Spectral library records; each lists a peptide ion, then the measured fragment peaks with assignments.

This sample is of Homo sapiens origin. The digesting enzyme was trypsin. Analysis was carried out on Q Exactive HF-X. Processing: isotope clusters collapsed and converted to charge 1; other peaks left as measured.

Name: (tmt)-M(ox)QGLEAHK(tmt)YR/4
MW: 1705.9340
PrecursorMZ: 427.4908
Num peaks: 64
101.071 4 imm Q
102.055 12 imm E
110.072 14 imm H
112.087 2 imm R-NH3
115.087 2
133.086 2
136.076 6 imm Y
143.110 5
143.118 2
157.126 10
158.093 3 y1-NH3
159.077 2
173.056 2
173.092 3
173.150 2
175.119 18 y1
186.153 4
188.160 3
189.107 2
198.626 2
201.158 3
209.104 3
214.961 11
221.137 2
229.167 2
230.171 100 intact tag
239.139 3
253.136 5
278.172 3 y4+++
284.088 3
285.213 4
313.208 3
313.244 7
320.136 2
330.234 6
330.271 7
348.726 4
376.277 2
377.207 16 b1
383.205 2
386.262 4
394.233 17
400.232 10
401.308 2
414.271 2
429.303 7
441.266 4 b2-CH4SO
452.273 11 y5++
470.293 2
498.288 9 b3-CH4SO
529.274 8
530.315 2
545.261 4 b3-NH3
553.345 3
562.287 14 b3
565.351 2
832.502 12 y4
876.456 3
904.541 17
1014.570 18 y6-H2O
1032.581 30 y6
1145.667 5 y7
1202.691 3 y8
1829.069 2
ID confidence: very strong, 99%

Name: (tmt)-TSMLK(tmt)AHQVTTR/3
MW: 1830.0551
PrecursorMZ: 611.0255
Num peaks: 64
101.071 3 imm Q
110.071 15 imm H
112.087 3 imm R-NH3
116.071 2
155.126 5
156.123 4
158.093 4 y1-NH3
158.130 3
158.137 4
173.150 7
175.119 21 y1
176.160 4
186.153 3
188.160 4
230.171 56 intact tag
248.182 7
259.141 3 y2-NH3
303.223 3 a1
313.245 2
331.219 5 b1
376.277 5
377.215 3 y3
418.251 3 b2
433.298 3
476.283 2 y4
549.292 4 b3
602.854 2
604.343 3 y5
657.469 2
662.377 2 b4
741.403 7 y6
812.441 6 y7
862.513 4
991.640 3 a5
1019.634 11 b5
1062.677 4 a6
1090.673 13 b6
1123.674 10
1140.681 3
1169.698 4 y8
1199.735 12 a7
1200.673 2
1227.730 19 b7
1244.757 7
1327.796 3 a8
1355.791 20 b8
1413.820 3 y10
1454.858 3 b9
1500.853 7 y11
1516.812 8
1520.834 6
1522.826 4
1526.919 3
1537.893 3 b10-H2O
1601.902 6
1612.908 2
1629.919 8
1655.920 5
1657.925 9
1673.941 51
1676.949 28
1787.042 9
1813.043 9
1831.068 100 p
ID confidence: very strong, 99%

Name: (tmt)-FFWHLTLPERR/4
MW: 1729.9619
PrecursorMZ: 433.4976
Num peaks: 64
110.072 100 imm H
112.087 8 imm R-NH3
116.071 3
120.081 31 imm F
132.081 5
157.109 3 y1-H2O
158.093 5 y1-NH3
159.092 70 imm W
166.114 12 y2++
175.119 51 y1
178.134 4
187.087 3
187.145 24 LT-CO internal
197.129 7 LT-H2O internal
215.140 9 LT internal
222.103 18
223.156 17 HL-CO internal
227.103 6 PE internal
230.171 37 intact tag
234.103 9
251.151 17 HL internal
279.125 4
290.162 3
301.188 5
310.213 3
314.195 7 y2-NH3
324.146 3 WH internal
331.221 9 y2
349.245 22 a1
352.199 3 HLT internal
376.277 3
377.240 73 b1
383.204 6 PER internal
406.266 3
410.230 12
424.227 3 b4++
443.239 4 y3-NH3
496.313 22 a2
497.285 5
515.295 3
524.308 65 b2
540.290 34 y4-NH3
541.335 6
545.330 3
557.317 41 y4
581.329 4
598.358 6
615.347 7
653.375 6 y5-NH3
670.401 11 y5
682.393 19 a3
710.385 19 b3
728.430 9
754.423 10 y6-NH3
771.449 27 y6
774.430 7
801.424 9
803.429 8
820.455 16
848.450 6
866.512 24
884.533 45 y7
1021.593 26 y8
1043.567 4 b6-H2O
ID confidence: very strong, 99%